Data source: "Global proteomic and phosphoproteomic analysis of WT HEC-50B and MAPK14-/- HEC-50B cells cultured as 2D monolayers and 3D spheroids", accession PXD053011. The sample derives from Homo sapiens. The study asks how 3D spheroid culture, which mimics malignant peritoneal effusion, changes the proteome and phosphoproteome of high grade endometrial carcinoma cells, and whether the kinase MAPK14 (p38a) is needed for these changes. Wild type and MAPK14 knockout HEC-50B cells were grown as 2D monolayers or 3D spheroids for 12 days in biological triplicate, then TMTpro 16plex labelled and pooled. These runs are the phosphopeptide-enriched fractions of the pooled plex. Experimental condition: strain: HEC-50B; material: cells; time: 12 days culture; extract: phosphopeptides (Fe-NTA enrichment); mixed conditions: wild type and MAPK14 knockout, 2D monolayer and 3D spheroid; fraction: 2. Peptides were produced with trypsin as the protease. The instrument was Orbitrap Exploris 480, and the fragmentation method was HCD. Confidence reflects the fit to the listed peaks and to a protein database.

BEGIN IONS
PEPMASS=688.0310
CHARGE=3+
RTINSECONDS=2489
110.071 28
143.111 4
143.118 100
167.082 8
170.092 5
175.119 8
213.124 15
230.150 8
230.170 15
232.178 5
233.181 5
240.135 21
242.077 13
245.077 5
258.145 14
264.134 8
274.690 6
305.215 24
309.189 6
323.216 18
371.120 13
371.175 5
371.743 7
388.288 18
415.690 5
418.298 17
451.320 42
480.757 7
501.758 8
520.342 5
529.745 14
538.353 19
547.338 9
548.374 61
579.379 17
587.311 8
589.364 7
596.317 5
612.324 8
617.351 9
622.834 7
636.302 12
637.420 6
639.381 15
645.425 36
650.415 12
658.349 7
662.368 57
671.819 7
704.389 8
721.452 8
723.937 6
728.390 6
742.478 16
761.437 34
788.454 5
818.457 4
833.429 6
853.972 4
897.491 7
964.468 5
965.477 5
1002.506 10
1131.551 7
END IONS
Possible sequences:
1) [TMTpro]-RPLAS[Phospho]MS[Phospho]LPPPK[TMTpro] | 90%
Modifications: a TMTpro tag on the N-terminus, phosphorylation on S5, phosphorylation on S7 and a TMTpro tag on K12
Molecular formula: C74[13C]14H152N18[15N]4O27P2S
Calculated monoisotopic mass: 2061.0744 Da
Error: -1.6 ppm
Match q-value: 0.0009
Source protein: Sperm microtubule associated protein 2 (SPMAP2, Q9P2T0)
Residues: 355-366
Protein's organism: Homo sapiens
Measured neutral mass: 2061.071 Da
Identified fragments:
548.37: y2
451.32: y1
645.43: y3
305.22: cleaved tag
323.22: y3^2
274.69: y2^2